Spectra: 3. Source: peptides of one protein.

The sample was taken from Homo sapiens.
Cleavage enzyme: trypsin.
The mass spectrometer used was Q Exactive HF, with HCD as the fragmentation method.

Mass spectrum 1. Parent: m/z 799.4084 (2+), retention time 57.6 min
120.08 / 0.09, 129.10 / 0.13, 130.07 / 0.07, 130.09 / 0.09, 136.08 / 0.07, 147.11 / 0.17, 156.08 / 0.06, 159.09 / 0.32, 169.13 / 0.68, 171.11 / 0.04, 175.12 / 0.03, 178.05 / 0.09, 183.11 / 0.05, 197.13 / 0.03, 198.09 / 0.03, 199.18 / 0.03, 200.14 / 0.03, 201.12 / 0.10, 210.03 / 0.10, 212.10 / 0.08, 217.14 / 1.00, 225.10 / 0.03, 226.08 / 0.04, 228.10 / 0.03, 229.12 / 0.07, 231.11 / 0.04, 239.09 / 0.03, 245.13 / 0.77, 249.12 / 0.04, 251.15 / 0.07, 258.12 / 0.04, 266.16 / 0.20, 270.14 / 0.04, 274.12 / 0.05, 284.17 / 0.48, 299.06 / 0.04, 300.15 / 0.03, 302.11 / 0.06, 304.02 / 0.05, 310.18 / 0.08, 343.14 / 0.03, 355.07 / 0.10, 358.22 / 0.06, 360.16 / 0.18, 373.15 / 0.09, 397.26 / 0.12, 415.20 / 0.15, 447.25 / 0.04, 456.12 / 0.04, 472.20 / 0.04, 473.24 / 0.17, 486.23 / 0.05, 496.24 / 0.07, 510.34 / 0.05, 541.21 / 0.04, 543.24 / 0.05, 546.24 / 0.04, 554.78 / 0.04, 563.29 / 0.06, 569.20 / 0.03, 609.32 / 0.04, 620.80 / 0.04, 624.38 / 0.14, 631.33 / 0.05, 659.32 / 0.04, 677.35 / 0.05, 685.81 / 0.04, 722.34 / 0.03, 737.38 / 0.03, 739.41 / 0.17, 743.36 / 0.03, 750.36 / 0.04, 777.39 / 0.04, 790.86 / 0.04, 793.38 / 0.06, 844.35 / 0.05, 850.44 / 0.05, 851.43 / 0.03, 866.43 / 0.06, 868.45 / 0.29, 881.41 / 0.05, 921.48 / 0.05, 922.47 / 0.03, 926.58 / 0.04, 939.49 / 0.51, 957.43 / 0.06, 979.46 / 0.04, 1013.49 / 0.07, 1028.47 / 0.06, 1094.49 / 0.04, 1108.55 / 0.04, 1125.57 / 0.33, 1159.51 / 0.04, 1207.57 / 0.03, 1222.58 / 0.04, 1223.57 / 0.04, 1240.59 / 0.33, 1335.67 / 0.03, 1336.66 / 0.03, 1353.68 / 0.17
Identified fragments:
147.11	y1+
284.17	y2+
397.26	y3+
510.34	y4+
624.38	y5+
739.41	y6+
868.45	y7+
939.49	y8+
1125.57	y9+
563.29	y9++
1240.59	y10+
620.80	y10++
1353.68	y11+
677.35	y11++
245.13	b2+
358.22	b3+
473.24	b4+
659.32	b5+
129.10	y1-H2O+
130.09	y1-NH3+
266.16	y2-H2O+
850.44	y7-H2O+
851.43	y7-NH3+
921.48	y8-H2O+
922.47	y8-NH3+
1108.55	y9-NH3+
554.78	y9-NH3++
1222.58	y10-H2O+
1223.57	y10-NH3+
1335.67	y11-H2O+
1336.66	y11-NH3+
217.14	a2+
631.33	a5+
201.12	internal LD-CO
229.12	internal LD
251.15	internal IH
258.12	internal WA
274.12	internal DW-CO
302.11	internal DW
360.16	internal MLD
373.15	internal DWA
415.20	internal LDW
472.20	internal EDNL
486.23	internal LDWA
546.24	internal MLDW
159.09	immonium W
Sequence: LMLDWAEDNLIHK
Estimated probability: 99%

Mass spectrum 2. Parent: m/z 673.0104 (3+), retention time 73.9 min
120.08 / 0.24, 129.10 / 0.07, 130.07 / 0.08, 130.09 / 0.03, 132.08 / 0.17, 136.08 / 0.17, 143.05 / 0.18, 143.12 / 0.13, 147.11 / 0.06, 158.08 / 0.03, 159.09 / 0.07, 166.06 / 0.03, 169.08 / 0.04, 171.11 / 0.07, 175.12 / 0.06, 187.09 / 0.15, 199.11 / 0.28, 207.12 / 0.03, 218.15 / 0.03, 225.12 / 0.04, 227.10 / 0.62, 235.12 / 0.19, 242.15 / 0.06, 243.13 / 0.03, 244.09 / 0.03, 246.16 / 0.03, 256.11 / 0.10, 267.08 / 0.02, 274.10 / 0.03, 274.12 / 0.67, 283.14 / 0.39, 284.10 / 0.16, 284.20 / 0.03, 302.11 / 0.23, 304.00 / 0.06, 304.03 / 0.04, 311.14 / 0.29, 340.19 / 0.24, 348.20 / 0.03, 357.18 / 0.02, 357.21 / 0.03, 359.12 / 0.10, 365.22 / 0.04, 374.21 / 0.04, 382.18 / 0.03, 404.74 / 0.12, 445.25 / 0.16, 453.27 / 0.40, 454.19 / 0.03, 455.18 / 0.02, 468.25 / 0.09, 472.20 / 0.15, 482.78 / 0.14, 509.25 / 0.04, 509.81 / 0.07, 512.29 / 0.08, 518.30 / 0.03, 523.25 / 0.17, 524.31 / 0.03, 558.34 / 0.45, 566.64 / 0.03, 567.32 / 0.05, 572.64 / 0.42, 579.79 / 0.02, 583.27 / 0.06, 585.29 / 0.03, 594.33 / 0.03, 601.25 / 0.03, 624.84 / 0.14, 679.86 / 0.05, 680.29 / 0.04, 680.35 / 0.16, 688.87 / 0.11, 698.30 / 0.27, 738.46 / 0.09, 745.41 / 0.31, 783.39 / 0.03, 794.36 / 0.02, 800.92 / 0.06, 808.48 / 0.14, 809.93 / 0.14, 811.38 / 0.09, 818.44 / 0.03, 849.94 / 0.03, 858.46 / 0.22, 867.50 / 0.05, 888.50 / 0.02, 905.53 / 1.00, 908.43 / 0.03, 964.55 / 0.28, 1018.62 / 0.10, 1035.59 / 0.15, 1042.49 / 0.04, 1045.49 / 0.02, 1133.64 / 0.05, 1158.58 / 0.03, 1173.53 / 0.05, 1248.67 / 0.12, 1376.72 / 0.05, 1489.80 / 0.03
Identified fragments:
175.12	y1+
246.16	y2+
374.21	y3+
445.25	y4+
558.34	y5+
808.48	y7+
404.74	y7++
905.53	y8+
453.27	y8++
1018.62	y9+
509.81	y9++
1133.64	y10+
567.32	y10++
1248.67	y11+
624.84	y11++
1376.72	y12+
688.87	y12++
1489.80	y13+
745.41	y13++
809.93	y14++
858.46	y15++
572.64	y15+++
302.11	b2+
888.50	y8-NH3+
679.86	y12-H2O++
680.35	y12-NH3++
800.92	y14-H2O++
849.94	y15-NH3++
284.10	b2-H2O+
274.12	a2+
199.11	internal PE-CO
207.12	internal PH-CO
225.12	internal EL-H2O
227.10	internal PE
235.12	internal PH
242.15	internal LQ
243.13	internal EL
244.09	internal QD
340.19	internal PEL
348.20	internal IPH
357.18	internal LQD
359.12	internal QDD
468.25	internal PELQ
472.20	internal LQDD
583.27	internal PELQD
698.30	internal PELQDD
159.09	immonium W
Sequence: DWPELQDDIPHILAQAR
Estimated probability: 99%

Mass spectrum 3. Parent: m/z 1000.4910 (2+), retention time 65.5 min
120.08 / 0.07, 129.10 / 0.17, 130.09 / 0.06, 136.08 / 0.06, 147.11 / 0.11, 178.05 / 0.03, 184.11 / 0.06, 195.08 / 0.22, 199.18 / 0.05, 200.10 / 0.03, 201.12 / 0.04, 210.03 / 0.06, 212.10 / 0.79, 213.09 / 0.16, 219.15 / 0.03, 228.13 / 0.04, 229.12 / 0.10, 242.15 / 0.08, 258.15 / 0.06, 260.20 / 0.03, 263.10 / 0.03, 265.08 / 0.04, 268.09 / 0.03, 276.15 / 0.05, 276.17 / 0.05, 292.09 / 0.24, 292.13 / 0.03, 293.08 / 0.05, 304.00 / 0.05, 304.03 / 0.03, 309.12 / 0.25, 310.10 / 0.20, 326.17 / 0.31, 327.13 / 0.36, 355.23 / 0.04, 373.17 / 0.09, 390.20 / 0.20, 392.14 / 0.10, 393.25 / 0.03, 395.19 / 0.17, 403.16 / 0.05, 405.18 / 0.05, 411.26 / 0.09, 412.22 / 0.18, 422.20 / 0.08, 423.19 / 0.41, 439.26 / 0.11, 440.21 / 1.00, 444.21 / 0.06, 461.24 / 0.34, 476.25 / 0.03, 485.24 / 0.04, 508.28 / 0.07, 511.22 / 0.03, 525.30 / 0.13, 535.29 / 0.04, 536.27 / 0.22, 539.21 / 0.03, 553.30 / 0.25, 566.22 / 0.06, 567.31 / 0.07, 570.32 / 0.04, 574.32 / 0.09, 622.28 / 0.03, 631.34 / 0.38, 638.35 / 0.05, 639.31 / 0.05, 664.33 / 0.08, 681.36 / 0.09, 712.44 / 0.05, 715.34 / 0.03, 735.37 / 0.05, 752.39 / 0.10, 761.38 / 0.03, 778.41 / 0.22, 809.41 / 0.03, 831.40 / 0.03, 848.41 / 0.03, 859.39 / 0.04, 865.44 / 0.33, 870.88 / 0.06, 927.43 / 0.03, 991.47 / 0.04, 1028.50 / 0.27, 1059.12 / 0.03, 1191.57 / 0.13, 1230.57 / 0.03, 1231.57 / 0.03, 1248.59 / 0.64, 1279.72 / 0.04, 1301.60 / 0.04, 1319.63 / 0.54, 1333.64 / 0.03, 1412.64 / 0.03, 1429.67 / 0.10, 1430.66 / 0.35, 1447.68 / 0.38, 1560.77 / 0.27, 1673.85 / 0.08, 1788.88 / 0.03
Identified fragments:
147.11	y1+
276.15	y2+
390.20	y3+
461.24	y4+
574.32	y5+
631.34	y6+
778.41	y7+
865.44	y8+
1028.50	y9+
1191.57	y10+
1248.59	y11+
1319.63	y12+
1447.68	y13+
1560.77	y14+
1673.85	y15+
1788.88	y16+
212.10	b2+
327.13	b3+
440.21	b4+
553.30	b5+
681.36	b6+
752.39	b7+
809.41	b8+
129.10	y1-H2O+
130.09	y1-NH3+
258.15	y2-H2O+
373.17	y3-NH3+
444.21	y4-NH3+
761.38	y7-NH3+
848.41	y8-NH3+
1230.57	y11-H2O+
1231.57	y11-NH3+
1429.67	y13-H2O+
1430.66	y13-NH3+
715.34	y13-H2O++
195.08	b2-NH3+
309.12	b3-H2O+
310.10	b3-NH3+
422.20	b4-H2O+
423.19	b4-NH3+
535.29	b5-H2O+
536.27	b5-NH3+
664.33	b6-NH3+
735.37	b7-NH3+
184.11	a2+
412.22	a4+
525.30	a5+
200.10	internal QA
201.12	internal DL-CO
213.09	internal PD
229.12	internal DL
242.15	internal IQ
292.13	internal AGY
326.17	internal PDL
355.23	internal LIQ
439.26	internal PDLI
567.31	internal PDLIQ
638.35	internal PDLIQA
120.08	immonium F
136.08	immonium Y
Sequence: NPDLIQAGYYSFGLANEK
Estimated probability: 99%

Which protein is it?
NACHT, LRR and PYD domains-containing protein 2 (NLRP2, Q9NX02).

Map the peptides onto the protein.
LMLDWAEDNLIHK (226-238), DWPELQDDIPHILAQAR (265-281), NPDLIQAGYYSFGLANEK (547-564).

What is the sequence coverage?
Sequence coverage is 5% (48 of 1062 residues).